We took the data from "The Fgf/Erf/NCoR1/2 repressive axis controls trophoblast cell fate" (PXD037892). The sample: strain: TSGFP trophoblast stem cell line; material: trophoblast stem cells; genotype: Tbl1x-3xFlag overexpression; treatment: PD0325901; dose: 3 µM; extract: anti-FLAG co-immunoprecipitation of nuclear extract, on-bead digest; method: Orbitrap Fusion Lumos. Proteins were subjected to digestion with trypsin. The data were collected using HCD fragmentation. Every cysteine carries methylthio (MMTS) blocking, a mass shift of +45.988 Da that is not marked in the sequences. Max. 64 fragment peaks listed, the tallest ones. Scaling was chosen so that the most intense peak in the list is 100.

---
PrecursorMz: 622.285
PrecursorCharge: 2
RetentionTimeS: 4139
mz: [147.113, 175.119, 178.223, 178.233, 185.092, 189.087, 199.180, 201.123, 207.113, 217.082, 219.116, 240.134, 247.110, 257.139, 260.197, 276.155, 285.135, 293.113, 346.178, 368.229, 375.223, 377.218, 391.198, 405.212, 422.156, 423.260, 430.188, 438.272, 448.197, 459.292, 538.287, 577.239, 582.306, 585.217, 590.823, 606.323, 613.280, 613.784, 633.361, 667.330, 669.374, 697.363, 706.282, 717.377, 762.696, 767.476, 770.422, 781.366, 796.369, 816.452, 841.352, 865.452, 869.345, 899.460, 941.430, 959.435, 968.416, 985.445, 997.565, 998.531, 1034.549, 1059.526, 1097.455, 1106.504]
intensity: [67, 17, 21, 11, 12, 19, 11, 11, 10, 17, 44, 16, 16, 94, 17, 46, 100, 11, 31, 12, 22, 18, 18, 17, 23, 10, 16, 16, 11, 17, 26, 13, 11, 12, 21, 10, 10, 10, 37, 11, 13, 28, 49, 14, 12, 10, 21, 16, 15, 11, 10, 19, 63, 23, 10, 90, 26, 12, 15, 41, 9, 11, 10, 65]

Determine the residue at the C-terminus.
The residue is lysine (K).

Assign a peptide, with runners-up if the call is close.
HFYEEYVEK, almost certain, 99%

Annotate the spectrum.
147.113 [y(1)], 257.139 [a(2)], 276.155 [y(2)], 285.135 [b(2)], 293.113 [internal-YE], 375.223 [y(3)], 422.156 [internal-YEE], 430.188 [b(3)-H2O], 448.197 [b(3)], 538.287 [y(4)], 577.239 [b(4)], 585.217 [internal-YEEY], 613.280 [precursor-H2O^2], 613.784 [precursor-H2O^2 M+1], 667.330 [y(5)], 706.282 [b(5)], 796.369 [y(6)], 841.352 [a(6)], 869.345 [b(6)], 941.430 [y(7)-H2O], 959.435 [y(7)], 968.416 [b(7)], 1097.455 [b(8)], 1106.504 [y(8)]

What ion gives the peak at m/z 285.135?
The annotation at m/z 285.135 is b(2), which stands for the first 2 residues (HF), charge 1+.

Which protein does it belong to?
Bromodomain-containing protein 7 (Brd7, O88665), residues 13 to 21.